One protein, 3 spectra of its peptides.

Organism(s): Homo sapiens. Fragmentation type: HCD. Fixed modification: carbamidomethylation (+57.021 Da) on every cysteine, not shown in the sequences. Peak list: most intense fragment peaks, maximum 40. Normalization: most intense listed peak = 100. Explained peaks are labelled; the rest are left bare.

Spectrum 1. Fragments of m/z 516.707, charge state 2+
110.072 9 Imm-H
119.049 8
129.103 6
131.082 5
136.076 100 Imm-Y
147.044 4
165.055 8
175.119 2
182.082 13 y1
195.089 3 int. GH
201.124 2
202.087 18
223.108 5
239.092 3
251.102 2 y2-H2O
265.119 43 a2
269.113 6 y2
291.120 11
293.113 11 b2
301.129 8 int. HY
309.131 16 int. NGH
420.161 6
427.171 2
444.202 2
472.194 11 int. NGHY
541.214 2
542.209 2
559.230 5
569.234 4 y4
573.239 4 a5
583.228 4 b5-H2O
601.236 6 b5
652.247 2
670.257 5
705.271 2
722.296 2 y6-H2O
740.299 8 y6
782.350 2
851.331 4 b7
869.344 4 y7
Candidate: YENGHYSY
Posterior probability: 99%
Not ruled out: none found

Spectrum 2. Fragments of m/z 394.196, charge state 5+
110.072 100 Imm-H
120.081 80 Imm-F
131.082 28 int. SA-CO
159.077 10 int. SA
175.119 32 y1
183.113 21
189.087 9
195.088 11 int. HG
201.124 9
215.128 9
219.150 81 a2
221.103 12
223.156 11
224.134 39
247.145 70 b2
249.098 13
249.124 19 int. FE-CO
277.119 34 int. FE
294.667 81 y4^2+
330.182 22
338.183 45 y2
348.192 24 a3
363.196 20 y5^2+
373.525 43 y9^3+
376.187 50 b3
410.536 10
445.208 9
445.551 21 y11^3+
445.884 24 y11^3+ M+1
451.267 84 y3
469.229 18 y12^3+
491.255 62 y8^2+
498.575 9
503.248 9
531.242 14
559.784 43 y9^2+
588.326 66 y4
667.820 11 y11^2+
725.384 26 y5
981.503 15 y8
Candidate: VFEVSASEHGAQHHIYR
Posterior probability: 99%
Not ruled out: none found

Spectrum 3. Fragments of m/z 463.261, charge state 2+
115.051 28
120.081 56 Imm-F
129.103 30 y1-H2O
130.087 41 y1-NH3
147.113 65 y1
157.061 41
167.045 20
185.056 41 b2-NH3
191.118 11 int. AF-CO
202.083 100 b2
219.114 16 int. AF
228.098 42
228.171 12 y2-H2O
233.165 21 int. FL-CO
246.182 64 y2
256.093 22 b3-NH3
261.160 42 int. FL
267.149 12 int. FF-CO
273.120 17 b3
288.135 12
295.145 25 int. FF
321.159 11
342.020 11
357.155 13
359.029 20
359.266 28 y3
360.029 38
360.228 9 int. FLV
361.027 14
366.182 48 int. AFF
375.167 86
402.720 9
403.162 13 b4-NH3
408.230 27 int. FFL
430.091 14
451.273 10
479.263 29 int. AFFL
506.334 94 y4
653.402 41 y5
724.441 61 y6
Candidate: SNAFFLVK
Posterior probability: 99%
Not ruled out: none found

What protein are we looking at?
Transcriptional enhancer factor TEF-3 (TEAD4, Q15561).

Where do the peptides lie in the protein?
SNAFFLVK (290-297), YENGHYSY (352-359), VFEVSASEHGAQHHIYR (414-430).

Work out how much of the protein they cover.
Covered residues: 33/434 (8%).